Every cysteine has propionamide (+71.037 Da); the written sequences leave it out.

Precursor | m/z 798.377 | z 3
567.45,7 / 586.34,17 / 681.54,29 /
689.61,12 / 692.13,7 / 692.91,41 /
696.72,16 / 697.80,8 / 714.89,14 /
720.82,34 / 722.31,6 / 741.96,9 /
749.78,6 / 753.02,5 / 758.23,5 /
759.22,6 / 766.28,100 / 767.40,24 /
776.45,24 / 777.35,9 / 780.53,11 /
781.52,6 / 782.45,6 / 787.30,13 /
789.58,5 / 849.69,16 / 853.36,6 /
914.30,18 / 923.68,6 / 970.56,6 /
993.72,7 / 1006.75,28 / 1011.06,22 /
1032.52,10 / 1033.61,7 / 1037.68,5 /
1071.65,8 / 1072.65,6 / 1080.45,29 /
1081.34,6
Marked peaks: -
Interpretation: none found
Precursor neutral mass: 2392.109 Da

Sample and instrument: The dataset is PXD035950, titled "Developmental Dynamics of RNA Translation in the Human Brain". This sample is of Homo sapiens origin. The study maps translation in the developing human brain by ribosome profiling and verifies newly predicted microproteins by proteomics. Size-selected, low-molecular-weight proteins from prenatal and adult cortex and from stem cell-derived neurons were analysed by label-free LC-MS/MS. Recorded for this sample: material: neurons. Proteolysis: trypsin. Acquired on LTQ Orbitrap Velos with CID. The fragment scans are low resolution (about ±0.5 m/z).